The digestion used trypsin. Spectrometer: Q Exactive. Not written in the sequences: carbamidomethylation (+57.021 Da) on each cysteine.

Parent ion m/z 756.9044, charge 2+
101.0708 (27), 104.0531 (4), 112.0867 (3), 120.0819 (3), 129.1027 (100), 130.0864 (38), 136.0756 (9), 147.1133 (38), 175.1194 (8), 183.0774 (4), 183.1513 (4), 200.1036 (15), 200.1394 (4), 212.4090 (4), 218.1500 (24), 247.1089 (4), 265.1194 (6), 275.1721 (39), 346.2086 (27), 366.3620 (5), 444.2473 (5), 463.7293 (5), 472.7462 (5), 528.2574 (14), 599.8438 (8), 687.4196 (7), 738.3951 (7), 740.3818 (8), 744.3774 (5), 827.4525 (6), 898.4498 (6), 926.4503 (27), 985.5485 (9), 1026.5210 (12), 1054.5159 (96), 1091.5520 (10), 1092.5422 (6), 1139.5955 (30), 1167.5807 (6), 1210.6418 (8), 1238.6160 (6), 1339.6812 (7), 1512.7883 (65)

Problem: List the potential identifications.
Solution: AQDGRPIGMQIAGAK [secure, 99%]

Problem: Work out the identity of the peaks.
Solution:
imm Q	101.0708
imm M	104.0531
imm R-NH3	112.0867
y1-H2O	129.1027
y1-NH3	130.0864
y1	147.1133
b2-NH3	183.0774
b2	200.1036
y2-H2O	200.1394
y2	218.1500
y3	275.1721
y4	346.2086
b9^2+	463.7293
b5	528.2574
y12^2+	599.8438
b7	738.3951
b9	926.4503
y10	985.5485
a10	1026.5210
b10	1054.5159
a11	1139.5955
b11	1167.5807
a12	1210.6418
b12	1238.6160
p	1512.7883

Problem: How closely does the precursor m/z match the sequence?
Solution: Referenced to the computed m/z of 756.9012, the error is +4.2 ppm.

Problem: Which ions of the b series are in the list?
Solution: b2, b5, b7, b9, b10, b11 and b12.